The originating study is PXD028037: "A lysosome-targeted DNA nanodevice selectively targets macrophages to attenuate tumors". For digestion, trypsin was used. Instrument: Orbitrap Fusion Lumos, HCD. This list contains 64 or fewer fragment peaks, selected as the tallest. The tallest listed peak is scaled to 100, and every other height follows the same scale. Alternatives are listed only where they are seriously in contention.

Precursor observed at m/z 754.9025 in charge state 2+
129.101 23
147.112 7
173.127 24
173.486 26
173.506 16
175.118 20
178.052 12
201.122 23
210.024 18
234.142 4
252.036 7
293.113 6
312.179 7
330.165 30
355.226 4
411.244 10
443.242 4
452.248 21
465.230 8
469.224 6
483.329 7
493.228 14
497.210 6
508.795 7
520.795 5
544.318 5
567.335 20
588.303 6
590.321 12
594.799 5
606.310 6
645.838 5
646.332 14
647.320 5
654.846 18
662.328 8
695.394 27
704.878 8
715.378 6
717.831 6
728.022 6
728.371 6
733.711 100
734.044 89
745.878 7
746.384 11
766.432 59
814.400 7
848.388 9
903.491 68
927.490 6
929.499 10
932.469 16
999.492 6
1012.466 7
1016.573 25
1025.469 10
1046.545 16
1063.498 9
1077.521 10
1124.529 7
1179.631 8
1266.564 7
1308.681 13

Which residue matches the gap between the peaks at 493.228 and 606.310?
Delta = 113.082; match: leucine or isoleucine (L/I) (residue mass 113.084).

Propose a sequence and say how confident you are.
TVEYLHAQGVVHR
P(correct): 99%

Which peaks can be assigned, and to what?
y1 175.118; y2 312.179; y3 411.244; y5 567.335; y6 695.394; y7 766.432; y8 903.491; y8++ 452.248; y9 1016.573; y9++ 508.795; y10 1179.631; y10++ 590.321; y11 1308.681; y11++ 654.846; b2 201.122; b3 330.165; b4 493.228; b5 606.310; b7 814.400; b9 999.492; y11-H2O++ 645.838; y11-NH3++ 646.332; b5-H2O 588.303; a2 173.127; a4 465.230; parent-NH3++ 746.384; int EY 293.113

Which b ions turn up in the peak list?
b2, b3, b4, b5, b7 and b9.

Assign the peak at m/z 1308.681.
The ion y11 gives the peak at m/z 1308.681; it corresponds to the last 11 residues (EYLHAQGVVHR), charge 1+.

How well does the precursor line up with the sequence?
From the calculated m/z, 754.9021, an error of +0.6 ppm follows.

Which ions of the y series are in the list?
y1, y2, y3, y5, y6, y7, y8, y9, y10 and y11.